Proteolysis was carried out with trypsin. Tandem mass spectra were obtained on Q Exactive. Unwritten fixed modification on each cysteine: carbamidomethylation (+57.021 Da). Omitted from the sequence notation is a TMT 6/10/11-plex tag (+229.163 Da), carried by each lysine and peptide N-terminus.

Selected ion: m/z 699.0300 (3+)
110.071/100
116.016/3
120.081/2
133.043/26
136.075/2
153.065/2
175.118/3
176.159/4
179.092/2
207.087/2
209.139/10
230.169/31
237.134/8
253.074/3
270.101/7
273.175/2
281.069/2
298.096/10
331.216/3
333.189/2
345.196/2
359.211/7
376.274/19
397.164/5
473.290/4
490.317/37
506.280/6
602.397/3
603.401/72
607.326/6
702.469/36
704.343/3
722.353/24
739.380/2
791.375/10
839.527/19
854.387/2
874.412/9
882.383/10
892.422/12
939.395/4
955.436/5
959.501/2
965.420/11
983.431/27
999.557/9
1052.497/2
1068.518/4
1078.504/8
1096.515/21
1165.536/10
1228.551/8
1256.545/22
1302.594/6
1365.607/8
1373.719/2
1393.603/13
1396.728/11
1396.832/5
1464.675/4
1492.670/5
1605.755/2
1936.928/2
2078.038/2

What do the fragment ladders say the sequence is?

The 3+ precursor ion, m/z 699.0300, has neutral mass 2094.068 Da.

y ions read from the C-terminal end; the starting point is water plus a proton (19.018):
y1 376.274: +357.256 = K(+229.16)
y2 490.317: +114.043 = N
y3 603.401: +113.084 = L/I
y4 702.469: +99.068 = V
y5 839.527: +137.058 = H
y6 999.557: +160.030 = C(+57.02)
y? 1373.719: +374.162 = residues not identified by this step
Gap between the last y ion and the whole peptide (MH+): 721.36 = residues not identified by this step

b series (read from the N-terminus; start 1.007, a proton):
b1 359.211: +358.204 = E with the terminal +229.16
b2 506.280: +147.069 = F
b3 607.326: +101.046 = T
b4 722.353: +115.027 = D
b5 882.383: +160.030 = C(+57.02)
b6 983.431: +101.048 = T
b7 1096.515: +113.084 = L/I
b8 1256.545: +160.030 = C(+57.02)
b9 1393.603: +137.058 = H
b10 1492.670: +99.067 = V
b11 1605.755: +113.085 = L/I
From the final b ion to the whole peptide (MH+ minus water): 471.31 = a gap consistent with K(+229.16) + N

EFTDCTLCHVINK matches; calculated mass 2094.064 Da. The ladders do not distinguish L from I.

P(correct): 0.99
Ion assignments: [(110.071, "immonium H"), (120.081, "immonium F"), (133.043, "immonium C(cam)"), (209.139, "int HV-CO"), (230.169, "tag ion"), (237.134, "int HV"), (270.101, "int CH-CO"), (298.096, "int CH"), (331.216, "a1"), (359.211, "b1"), (376.274, "y1"), (397.164, "int CHV"), (473.290, "y2-NH3"), (490.317, "y2"), (506.280, "b2"), (603.401, "y3"), (607.326, "b3"), (702.469, "y4"), (704.343, "b4-H2O"), (722.353, "b4"), (839.527, "y5"), (854.387, "a5"), (882.383, "b5"), (955.436, "a6"), (965.420, "b6-H2O"), (983.431, "b6"), (999.557, "y6"), (1068.518, "a7"), (1078.504, "b7-H2O"), (1096.515, "b7"), (1228.551, "a8"), (1256.545, "b8"), (1365.607, "a9"), (1373.719, "y9"), (1393.603, "b9"), (1464.675, "a10"), (1492.670, "b10"), (1605.755, "b11")]